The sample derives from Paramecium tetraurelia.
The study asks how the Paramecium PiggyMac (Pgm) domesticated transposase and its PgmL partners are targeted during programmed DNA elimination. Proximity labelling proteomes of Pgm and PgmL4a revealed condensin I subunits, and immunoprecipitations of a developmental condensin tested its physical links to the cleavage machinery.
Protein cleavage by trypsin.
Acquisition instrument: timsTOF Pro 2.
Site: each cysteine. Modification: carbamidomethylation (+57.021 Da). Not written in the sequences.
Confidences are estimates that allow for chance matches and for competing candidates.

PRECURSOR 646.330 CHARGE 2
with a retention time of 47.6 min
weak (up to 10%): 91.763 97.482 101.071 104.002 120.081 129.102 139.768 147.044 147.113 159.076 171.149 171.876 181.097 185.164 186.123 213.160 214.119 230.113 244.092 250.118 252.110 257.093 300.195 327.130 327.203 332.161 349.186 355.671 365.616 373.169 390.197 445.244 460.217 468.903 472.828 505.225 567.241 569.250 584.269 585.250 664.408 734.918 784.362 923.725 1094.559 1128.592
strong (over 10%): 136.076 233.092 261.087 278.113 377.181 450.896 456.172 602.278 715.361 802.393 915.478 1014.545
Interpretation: YNVISLPDNEK (99%)
Molecular formula: C57H90N14O20; Explained intensity: 85%; Bond coverage: 9 of 10; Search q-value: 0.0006; Protein's organism: Paramecium tetraurelia; Observed mass: 1290.645 Da; Order taken from the database: N9-E10
Fragment matches: 129.10 = y1-H2O, 136.08 = Imm-Y, 147.11 = y1, 185.16 = VI-CO internal, 186.12 = NV-CO internal, 213.16 = VI internal, 214.12 = NV internal, 244.09 = NE internal, 250.12 = a2, 261.09 = b2-NH3, 278.11 = b2, 327.13 = PDN internal, 327.20 = NVI internal, 349.19 = a3, 373.17 = y3-NH3, 377.18 = b3, 390.20 = y3, 456.17 = PDNE internal, 505.23 = y4, 584.27 = y5-H2O, 585.25 = y5-NH3, 602.28 = y5, 715.36 = y6, 802.39 = y7, 915.48 = y8, 1014.55 = y9, 1128.59 = y10